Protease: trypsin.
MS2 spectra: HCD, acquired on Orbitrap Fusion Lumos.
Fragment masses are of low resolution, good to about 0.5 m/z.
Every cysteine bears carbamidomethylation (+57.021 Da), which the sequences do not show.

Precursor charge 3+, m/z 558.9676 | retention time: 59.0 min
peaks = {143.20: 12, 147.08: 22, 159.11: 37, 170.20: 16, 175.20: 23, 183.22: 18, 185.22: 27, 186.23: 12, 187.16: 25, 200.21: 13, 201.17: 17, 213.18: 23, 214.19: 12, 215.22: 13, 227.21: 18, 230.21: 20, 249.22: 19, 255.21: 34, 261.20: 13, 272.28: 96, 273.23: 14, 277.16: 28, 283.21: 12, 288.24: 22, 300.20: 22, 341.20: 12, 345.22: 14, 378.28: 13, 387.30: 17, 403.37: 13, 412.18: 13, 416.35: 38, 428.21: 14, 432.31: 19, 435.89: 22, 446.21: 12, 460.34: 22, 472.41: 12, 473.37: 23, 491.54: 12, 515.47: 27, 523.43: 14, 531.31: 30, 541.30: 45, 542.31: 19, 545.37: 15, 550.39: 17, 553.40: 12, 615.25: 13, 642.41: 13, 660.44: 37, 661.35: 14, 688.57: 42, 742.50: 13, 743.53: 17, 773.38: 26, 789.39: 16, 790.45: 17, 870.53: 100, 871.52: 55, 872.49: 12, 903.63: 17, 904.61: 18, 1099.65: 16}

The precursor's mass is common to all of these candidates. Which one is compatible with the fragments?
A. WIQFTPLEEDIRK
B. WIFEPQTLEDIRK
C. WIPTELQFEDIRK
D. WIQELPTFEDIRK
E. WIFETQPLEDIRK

It's E: WIFETQPLEDIRK. How many b and y ions does each candidate match? 10 for A, 11 for B, 6 for C, 7 for D and 13 for E.

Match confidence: high
Labelled peaks:
y7: 870.53
a2: 272.28
y7 isotope: 871.52
y9-H2O^2: 541.30
y11^2: 688.57
y3: 416.35
y5: 660.44
imm W: 159.11
y4: 531.31
y6: 773.38
b2: 300.20
y7^2: 435.89
y1: 147.08
y6^2: 387.30
y9^2: 550.39
y9: 1099.65
y5 isotope: 661.35
b6^2: 403.37
y5-H2O: 642.41